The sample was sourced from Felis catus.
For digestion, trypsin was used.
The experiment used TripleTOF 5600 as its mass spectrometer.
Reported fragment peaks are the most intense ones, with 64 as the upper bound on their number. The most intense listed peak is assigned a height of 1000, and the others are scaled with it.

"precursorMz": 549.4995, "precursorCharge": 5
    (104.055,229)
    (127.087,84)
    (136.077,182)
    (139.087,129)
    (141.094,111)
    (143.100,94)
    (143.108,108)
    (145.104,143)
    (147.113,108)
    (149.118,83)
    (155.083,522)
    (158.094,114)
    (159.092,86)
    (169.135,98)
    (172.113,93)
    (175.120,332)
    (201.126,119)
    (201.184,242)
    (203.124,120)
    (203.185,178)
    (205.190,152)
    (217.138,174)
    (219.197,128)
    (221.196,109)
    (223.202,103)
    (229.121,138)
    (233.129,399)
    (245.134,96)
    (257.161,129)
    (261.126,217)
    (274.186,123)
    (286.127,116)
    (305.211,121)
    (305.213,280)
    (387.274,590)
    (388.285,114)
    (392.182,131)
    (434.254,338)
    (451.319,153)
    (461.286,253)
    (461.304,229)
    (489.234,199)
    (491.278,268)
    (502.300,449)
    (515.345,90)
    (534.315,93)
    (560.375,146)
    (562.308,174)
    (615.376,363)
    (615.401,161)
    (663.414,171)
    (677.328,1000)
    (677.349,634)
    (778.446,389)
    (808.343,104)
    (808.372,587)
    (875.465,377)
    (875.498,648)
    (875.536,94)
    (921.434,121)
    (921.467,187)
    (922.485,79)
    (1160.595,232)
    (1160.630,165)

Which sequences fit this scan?
  [+304.2054]-EGADMLMVK[+304.2054]PGMPYLDIVR	almost certain, 99%

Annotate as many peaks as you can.
175.120 → y1
274.186 → y2
387.274 → y3
502.300 → y4
615.376 → y5
778.446 → y6
875.498 → y7
1160.630 → y10
434.254 → b1
491.278 → b2
562.308 → b3
677.349 → b4
808.372 → b5
921.467 → b6
158.094 → y1-NH3
257.161 → y2-NH3
534.315 → a3
127.087 → int(PG-CO)
155.083 → int(PG)
217.138 → int(ML-CO)
233.129 → int(PY-CO)
245.134 → int(ML)
261.126 → int(PY)
392.182 → int(YLD)
489.234 → int(PYLD)
663.414 → int(MVK[+304.2054])
104.055 → immonium M
136.077 → immonium Y
305.213 → cleaved tag

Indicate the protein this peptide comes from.
Delta-aminolevulinic acid dehydratase (ALAD, A0ABI7XYL0), residues 244 to 262.

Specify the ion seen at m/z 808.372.
m/z 808.372 is due to b5, that is, the first 5 residues (EGADM), charge 1+.

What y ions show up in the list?
y1, y2, y3, y4, y5, y6, y7 and y10.